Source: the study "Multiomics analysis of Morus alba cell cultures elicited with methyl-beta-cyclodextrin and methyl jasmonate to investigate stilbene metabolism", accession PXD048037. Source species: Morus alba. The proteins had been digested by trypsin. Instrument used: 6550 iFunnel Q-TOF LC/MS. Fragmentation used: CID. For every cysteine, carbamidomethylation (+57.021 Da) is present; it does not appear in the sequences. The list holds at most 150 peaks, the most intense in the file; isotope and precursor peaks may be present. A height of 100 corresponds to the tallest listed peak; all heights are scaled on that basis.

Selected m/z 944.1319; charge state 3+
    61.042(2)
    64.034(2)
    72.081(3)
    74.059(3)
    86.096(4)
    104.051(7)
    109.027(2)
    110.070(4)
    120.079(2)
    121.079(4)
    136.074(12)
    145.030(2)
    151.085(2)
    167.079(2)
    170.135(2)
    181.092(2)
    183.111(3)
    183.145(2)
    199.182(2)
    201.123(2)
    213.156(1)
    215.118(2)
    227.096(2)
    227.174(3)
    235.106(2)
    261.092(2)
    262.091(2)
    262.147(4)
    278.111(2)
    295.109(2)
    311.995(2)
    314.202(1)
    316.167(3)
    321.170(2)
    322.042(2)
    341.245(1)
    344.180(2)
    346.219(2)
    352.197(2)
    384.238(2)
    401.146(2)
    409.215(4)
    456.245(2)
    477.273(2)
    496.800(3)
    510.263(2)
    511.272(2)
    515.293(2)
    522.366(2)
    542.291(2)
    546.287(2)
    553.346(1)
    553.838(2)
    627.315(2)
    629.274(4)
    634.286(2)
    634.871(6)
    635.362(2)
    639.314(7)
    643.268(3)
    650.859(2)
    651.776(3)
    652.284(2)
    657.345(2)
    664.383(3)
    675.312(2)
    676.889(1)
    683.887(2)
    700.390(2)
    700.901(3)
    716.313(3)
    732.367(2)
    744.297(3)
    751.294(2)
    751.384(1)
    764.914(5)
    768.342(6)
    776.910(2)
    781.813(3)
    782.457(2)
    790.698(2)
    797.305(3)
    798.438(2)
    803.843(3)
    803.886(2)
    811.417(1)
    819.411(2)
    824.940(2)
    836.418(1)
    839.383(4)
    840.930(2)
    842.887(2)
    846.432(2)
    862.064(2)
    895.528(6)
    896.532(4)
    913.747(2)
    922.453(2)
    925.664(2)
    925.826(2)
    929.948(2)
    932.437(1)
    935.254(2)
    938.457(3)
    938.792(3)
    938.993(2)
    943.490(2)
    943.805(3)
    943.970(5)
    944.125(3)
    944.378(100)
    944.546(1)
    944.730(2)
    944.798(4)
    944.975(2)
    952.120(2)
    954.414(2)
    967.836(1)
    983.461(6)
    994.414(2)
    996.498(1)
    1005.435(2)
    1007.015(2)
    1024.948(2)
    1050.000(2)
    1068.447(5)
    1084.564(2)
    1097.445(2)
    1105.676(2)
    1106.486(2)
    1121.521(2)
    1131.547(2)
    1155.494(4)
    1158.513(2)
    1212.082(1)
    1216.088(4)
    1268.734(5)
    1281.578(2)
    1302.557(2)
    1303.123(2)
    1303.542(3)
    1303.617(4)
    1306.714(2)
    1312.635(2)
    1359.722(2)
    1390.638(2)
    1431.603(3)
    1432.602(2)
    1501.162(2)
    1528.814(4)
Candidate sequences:
#1 LVLYHGVLPIYMEFSNDAEETFSR (confidence 0.98)
Modified residues: none; Molecular formula: C130H192N30O39S; Explained intensity: 32%; Precursor neutral mass: 2829.374 Da; Stretches of unproven order: L1-V2, L3-V7, S23-R24
Labelled peaks:
y2+: 262.147
y3+: 409.215
y4+: 510.263
y5+: 639.314
y6+: 768.342
y7+: 839.383
y8+: 954.414
y9+: 1068.447
y10+: 1155.494
y11+: 1302.557
y11++: 651.776
y12+: 1431.603
y12++: 716.313
y13++: 781.813
y17++: 1024.948
b2+: 213.156
b7+: 782.457
b8+: 895.528
b9++: 496.800
b10+: 1105.676
b10++: 553.346
b11+: 1268.734
b11++: 634.871
b12++: 700.390
b13+: 1528.814
b13++: 764.914
b16++: 938.993
b17++: 996.498
y11-NH3++: 643.268
prec-NH3+++: 938.457
prec+++: 944.125
FS internal: 235.106
YM internal: 295.109
PIYME internal: 634.286
immonium V: 72.081
immonium T: 74.059
immonium L/I: 86.096
immonium M: 104.051
immonium H: 110.070
immonium F: 120.079
immonium Y: 136.074
b8+ 13C: 896.532
prec-NH3+++ 13C: 938.792
y12+ 13C: 1432.602